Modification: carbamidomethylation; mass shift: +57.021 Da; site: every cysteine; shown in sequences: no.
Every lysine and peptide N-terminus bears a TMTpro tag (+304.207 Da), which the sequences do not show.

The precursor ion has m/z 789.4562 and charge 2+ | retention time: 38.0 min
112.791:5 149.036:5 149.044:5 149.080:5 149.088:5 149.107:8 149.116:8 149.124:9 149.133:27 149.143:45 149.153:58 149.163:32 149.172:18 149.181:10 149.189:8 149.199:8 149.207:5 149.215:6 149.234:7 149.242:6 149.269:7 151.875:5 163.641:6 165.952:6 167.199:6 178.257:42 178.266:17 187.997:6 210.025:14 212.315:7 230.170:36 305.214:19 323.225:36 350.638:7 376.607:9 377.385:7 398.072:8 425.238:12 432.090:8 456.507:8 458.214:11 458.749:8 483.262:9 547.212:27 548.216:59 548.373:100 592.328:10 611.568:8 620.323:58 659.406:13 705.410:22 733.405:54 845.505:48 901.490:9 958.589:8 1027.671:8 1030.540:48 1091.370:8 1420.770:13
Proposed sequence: GEELPAEPK
Reliability: very strong, 98%
PTMs: only the fixed ones
Calculated monoisotopic mass: 1576.8958 Da
Share of listed intensity explained: 37%
Residues the ladder does not order: G1-E3, P5-A6, P8-K9
Peak annotations:
548.373: y2
620.323: b3
733.405: b4
845.505: y5
1030.540: b7
705.410: a4
305.214: whole tag
659.406: y3-H2O
592.328: a3
901.490: b6
958.589: y6

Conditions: The sample was sourced from Mus musculus. Recorded for this sample: material: heart. Proteolytic enzyme: trypsin. Mass spectrometer: Orbitrap Fusion Lumos. Fragmentation method: HCD.